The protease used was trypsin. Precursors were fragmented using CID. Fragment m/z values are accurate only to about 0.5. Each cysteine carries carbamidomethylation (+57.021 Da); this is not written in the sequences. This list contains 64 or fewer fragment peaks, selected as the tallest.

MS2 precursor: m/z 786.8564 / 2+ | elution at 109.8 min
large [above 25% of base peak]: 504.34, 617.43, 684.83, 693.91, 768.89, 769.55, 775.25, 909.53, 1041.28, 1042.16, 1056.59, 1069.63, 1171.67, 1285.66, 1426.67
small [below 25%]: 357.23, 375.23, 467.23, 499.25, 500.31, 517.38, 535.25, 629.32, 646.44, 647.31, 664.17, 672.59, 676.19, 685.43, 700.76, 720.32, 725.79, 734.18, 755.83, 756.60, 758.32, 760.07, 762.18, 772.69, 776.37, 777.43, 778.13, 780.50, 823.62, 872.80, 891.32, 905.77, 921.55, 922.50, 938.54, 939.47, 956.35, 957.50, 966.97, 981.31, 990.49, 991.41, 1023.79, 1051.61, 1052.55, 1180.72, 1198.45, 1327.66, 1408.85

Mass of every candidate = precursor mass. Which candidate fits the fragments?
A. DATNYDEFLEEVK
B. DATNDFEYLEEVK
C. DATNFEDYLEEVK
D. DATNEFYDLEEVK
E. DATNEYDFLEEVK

It's B: DATNDFEYLEEVK. Series b and y, matched ions: 11 for A, 16 for B, 12 for C, 12 for D and 12 for E.

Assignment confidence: 0.99
Annotated peaks: 357.23 y3-H2O, 375.23 y3, 499.25 b5-H2O, 500.31 b5-NH3, 504.34 y4, 517.38 b5, 617.43 y5, 664.17 b6, 693.91 y11++, 778.13 prec-H2O++, 780.50 y6, 909.53 y7, 939.47 b8-NH3, 956.35 b8, 957.50 b8 13C, 1056.59 y8, 1069.63 b9, 1171.67 y9, 1198.45 b10, 1285.66 y10, 1327.66 b11, 1426.67 b12